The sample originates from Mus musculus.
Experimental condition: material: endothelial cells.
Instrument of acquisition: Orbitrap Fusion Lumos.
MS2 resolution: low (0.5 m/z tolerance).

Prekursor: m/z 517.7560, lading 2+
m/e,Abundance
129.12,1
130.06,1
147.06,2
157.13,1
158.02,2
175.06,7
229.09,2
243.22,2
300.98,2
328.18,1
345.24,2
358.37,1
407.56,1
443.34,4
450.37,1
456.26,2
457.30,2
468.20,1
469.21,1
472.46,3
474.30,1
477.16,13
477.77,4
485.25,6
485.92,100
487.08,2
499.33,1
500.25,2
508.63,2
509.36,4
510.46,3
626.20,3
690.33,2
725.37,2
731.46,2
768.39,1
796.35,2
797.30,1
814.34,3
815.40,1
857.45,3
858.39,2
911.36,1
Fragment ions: -
Call: none found
Observed mass: 1033.497 Da